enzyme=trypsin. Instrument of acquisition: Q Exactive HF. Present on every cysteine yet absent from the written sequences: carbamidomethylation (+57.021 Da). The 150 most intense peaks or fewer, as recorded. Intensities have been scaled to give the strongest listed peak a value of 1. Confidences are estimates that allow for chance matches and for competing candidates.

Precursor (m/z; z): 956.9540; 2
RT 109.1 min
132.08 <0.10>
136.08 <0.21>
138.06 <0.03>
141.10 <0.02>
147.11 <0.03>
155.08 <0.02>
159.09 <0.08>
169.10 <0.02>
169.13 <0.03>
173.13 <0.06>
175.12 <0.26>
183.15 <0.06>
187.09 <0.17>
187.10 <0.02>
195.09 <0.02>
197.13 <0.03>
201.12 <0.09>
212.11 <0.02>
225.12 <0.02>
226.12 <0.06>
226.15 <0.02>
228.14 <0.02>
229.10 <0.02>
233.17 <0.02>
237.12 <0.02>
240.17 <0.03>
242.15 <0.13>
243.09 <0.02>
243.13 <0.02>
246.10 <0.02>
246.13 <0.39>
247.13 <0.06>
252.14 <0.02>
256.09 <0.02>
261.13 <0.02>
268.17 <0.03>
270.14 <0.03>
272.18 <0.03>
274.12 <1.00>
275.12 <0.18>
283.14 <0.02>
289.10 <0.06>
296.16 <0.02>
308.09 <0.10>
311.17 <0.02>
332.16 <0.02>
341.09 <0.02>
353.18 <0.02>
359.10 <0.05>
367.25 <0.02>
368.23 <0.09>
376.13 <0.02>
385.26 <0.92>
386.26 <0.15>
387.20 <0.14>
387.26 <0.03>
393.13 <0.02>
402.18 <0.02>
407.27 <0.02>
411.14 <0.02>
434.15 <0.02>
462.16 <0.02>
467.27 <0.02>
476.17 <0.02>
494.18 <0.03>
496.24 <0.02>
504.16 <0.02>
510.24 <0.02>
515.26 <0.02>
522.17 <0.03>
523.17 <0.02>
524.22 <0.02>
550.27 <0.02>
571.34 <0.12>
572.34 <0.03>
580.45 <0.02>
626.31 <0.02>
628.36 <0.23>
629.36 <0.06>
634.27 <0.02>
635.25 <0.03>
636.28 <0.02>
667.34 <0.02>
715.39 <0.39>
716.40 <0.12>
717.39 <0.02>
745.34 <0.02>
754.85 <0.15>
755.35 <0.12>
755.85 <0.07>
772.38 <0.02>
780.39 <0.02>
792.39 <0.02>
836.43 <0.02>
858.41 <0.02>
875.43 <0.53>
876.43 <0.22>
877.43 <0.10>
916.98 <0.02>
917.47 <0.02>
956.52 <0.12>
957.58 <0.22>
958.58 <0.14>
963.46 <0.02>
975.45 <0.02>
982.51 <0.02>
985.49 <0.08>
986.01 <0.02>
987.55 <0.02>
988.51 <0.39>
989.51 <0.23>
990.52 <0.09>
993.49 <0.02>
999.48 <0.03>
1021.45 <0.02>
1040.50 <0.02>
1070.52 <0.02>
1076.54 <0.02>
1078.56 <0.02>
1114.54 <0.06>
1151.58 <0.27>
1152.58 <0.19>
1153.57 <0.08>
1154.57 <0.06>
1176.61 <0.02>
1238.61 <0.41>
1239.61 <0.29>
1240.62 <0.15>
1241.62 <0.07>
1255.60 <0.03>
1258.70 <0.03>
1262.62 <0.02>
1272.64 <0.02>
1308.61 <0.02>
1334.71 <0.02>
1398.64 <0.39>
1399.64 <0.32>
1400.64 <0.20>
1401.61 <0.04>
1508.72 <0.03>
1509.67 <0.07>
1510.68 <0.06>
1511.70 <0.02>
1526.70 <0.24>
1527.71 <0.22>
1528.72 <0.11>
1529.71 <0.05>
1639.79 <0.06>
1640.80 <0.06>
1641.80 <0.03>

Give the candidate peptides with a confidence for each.
#1 SWIQCSYLCSGWPIR: secure, 99%

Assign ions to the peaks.
136.08  imm. Y
159.09  imm. W
175.12  y1
242.15  internal IQ
246.13  a2
247.13  a2 isotope
274.12  b2
275.12  b2 isotope
289.10  internal QC
367.25  y3-H2O
368.23  y3-NH3
376.13  internal QCS
385.26  y3
386.26  y3 isotope
387.20  b3
387.26  y3 2nd isotope
393.13  internal CSY-H2O
402.18  internal IQC
411.14  internal CSY
515.26  b4
524.22  internal CSYL
571.34  y4
572.34  y4 isotope
628.36  y5
629.36  y5 isotope
715.39  y6
716.40  y6 isotope
754.85  y12-H2O++
755.35  y12-H2O++ isotope
755.85  y12-H2O++ 2nd isotope
875.43  y7
876.43  y7 isotope
877.43  y7 2nd isotope
988.51  y8
989.51  y8 isotope
990.52  y8 2nd isotope
1021.45  b8-NH3
1151.58  y9
1152.58  y9 isotope
1153.57  y9 2nd isotope
1238.61  y10
1239.61  y10 isotope
1240.62  y10 2nd isotope
1241.62  y10 3rd isotope
1398.64  y11
1399.64  y11 isotope
1400.64  y11 2nd isotope
1509.67  y12-NH3
1510.68  y12-NH3 isotope
1526.70  y12
1527.71  y12 isotope
1639.79  y13
1640.80  y13 isotope
1641.80  y13 2nd isotope

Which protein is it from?
Putative conserved secreted protein (A0A4D5S1S6, Ixodes scapularis), residues 71 to 85 (shared; other genes: 1).

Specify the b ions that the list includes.
b2, b3 and b4.